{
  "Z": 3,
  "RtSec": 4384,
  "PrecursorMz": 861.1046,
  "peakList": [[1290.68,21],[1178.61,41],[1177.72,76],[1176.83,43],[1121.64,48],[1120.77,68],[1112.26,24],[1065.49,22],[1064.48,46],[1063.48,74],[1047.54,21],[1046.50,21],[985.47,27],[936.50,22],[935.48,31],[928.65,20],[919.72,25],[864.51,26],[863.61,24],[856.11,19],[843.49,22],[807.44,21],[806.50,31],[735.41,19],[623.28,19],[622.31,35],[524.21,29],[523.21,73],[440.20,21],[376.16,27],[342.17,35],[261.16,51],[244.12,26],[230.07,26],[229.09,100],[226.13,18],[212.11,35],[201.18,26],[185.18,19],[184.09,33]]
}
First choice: NNIDK(fo)LEGDHQLIQEALVFDNK
Chance of being right: 90%
Molecular formula: C112H177N31O39
Calculated mass: 2580.2820 Da
Mass error: +3.9 ppm
Bonds covered: 12 of 21
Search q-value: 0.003
Source protein: Alpha-actinin-2 (ACTN2, P35609)
Location: 690-711
Precursor neutral mass: 2580.292 Da
Assigned peaks: 261.16 is y2 | 376.16 is y3 | 523.21 is y4 | 622.31 is y5 | 735.41 is y6 | 806.50 is y7 | 935.48 is y8 | 1063.48 is y9 | 928.65 is y16^2 | 985.47 is y17^2 | 1120.77 is y19^2 | 229.09 is b2 | 342.17 is b3 | 244.12 is y2-17 | 1046.50 is y9-17 | 212.11 is b2-17 | 440.20 is b4-17 | 201.18 is a2 | 1176.83 is y20^2 or y10 | 524.21 is y4 iso1 | 623.28 is y5 iso1 | 807.44 is y7 iso1 | 936.50 is y8 iso1 | 1064.48 is y9 iso1

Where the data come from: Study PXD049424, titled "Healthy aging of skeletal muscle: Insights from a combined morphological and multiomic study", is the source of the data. Taxon: Homo sapiens. The sample: material: skeletal muscle biopsy; clinical group: healthy (no neuromuscular disorder); extract: whole tissue protein lysate, tryptic digest. Protease for the digest: trypsin. Data were collected with HCD fragmentation on Orbitrap Fusion Lumos. Fragments were measured at unit resolution, so match them within 0.5 m/z.